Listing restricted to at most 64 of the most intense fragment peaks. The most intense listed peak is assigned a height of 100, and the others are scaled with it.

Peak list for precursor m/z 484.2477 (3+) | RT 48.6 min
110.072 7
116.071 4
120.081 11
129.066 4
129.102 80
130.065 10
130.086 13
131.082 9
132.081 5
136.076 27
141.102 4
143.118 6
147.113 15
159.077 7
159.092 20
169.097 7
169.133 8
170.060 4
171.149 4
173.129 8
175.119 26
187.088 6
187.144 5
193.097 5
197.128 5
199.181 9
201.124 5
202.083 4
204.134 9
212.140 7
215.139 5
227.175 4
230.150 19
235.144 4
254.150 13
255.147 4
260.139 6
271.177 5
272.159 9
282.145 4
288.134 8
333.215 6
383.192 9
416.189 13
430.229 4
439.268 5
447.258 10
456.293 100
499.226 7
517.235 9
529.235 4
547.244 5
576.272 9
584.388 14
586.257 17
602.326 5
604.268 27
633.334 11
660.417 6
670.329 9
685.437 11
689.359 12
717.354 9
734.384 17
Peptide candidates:
1. [+57.0215]-RSDTSLTWNSVK (55%)
2. RSD[+57.0215]TSLTWNSVK (15%)
Localization is not certain.
Peaks accounted for, assuming the first:
y1 147.113
y3 333.215
y4 447.258
y5 633.334
y6 734.384
b3 416.189
b4 517.235
b5 604.268
b6 717.354
y1-H2O 129.102
y1-NH3 130.086
y4-NH3 430.229
b4-H2O 499.226
b5-H2O 586.257
a5 576.272
a6 689.359
W immonium 159.092

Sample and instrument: Species listed for the study: Mycobacterium tuberculosis and Homo sapiens. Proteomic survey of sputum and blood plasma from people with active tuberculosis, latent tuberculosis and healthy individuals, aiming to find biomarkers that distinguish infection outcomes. Peptides were generated by digestion with trypsin. Mass spectrometer Q Exactive, fragmentation HCD.